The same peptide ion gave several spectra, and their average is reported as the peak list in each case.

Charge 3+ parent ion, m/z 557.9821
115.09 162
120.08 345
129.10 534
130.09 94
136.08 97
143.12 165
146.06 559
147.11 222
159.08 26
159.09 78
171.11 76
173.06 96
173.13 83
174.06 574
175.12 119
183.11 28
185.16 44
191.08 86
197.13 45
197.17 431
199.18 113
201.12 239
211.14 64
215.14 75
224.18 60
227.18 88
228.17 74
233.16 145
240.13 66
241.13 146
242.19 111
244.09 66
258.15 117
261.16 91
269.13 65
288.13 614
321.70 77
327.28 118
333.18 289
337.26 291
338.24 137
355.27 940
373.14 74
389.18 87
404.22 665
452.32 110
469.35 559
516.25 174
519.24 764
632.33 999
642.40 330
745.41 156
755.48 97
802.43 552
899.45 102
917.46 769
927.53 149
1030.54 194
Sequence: KLLPW(+3.99)IDGLLDAGEK
Estimated confidence: almost certain
Mods: oxidation to kynurenine on W5; Formula: C77H126N18O23; Theoretical neutral mass: 1670.9243 Da; Bond coverage: 12 of 14; Protein's organism: Escherichia coli; Stretches of unproven order: K1-L2, G13-E14
What each peak is: 129.10: y1-H2O+; 130.09: y1-NH3+; 143.12: int GL-CO; 147.11: y1+; 159.09: immonium W; 171.11: int GL; 173.06: int DG; 199.18: int LL-CO; 211.14: int LP; 224.18: b2-H2O+; 227.18: int LL; 242.19: b2+; 244.09: int DAG; 258.15: y2-H2O+; 288.13: int PW(+3.99); 321.70: b5++; 327.28: a3+; 333.18: y3+; 337.26: b3-H2O+; 338.24: b3-NH3+; 355.27: b3+; 373.14: int DAGE; 404.22: y4+; 452.32: b4+; 516.25: int PW(+3.99)ID; 519.24: y5+; 632.33: y6+; 642.40: b5+; 745.41: y7+; 755.48: b6+; 802.43: y8+; 899.45: y9-H2O+; 917.46: y9+; 927.53: b8+; 1030.54: y10+

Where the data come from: The analysed material came from Escherichia coli. The fragmentation method was HCD.